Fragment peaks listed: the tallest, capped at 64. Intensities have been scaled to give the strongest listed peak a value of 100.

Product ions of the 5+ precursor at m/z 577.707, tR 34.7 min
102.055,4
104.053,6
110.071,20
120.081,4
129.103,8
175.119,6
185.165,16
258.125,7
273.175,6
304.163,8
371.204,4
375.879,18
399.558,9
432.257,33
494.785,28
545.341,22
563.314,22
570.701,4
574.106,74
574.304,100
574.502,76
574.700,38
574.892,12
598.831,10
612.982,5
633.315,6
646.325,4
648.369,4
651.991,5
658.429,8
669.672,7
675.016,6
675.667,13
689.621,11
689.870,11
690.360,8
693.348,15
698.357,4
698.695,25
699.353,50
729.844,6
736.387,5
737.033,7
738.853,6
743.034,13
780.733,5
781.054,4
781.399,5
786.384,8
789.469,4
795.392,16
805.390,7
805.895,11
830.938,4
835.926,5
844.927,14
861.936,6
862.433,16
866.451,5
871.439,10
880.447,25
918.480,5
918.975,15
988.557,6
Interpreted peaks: y1 = 175.119, y2 = 304.163, y3 = 432.257, y4 = 545.341, y4++ = 273.175, y5 = 658.429, y6 = 789.469, y9 = 988.557, y9++ = 494.785, y10++ = 563.314, y10+++ = 375.879, y11++ = 598.831, y11+++ = 399.558, y12++ = 648.369, b13++ = 738.853, b14++ = 795.392, b15++ = 844.927, b16++ = 880.447, b18+++ = 651.991, b19+++ = 675.667, b20+++ = 699.353, b21+++ = 743.034, b22+++ = 780.733, b13-H2O++ = 729.844, b14-H2O++ = 786.384, b15-H2O++ = 835.926, b16-H2O++ = 871.439, a1 = 102.055, precursor-H2O^5 = 574.106, precursor-NH3^5 = 574.304, RDV internal = 371.204, immonium M = 104.053, immonium H = 110.071, immonium F = 120.081, precursor-NH3^5 M+1 = 574.502, precursor-NH3^5 M+2 = 574.700
Peptide: EGGLRFGEMERDVLVAHGAAMLLKER
How sure: almost certain, 99%
Formula: C124H206N38O37S2
Calculated mass: 2883.4848 Da
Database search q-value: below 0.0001
Measured neutral mass: 2883.499 Da

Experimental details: The study's record names Nitratidesulfovibrio vulgaris str. Hildenborough and Methanococcus maripaludis S2. Conditions of this sample: treatment: monoculture; material: whole cells; medium: CCMA medium, anaerobic, 37 °C; time: stationary phase. The digesting enzyme was trypsin. Acquired on Orbitrap Exploris 480 with HCD.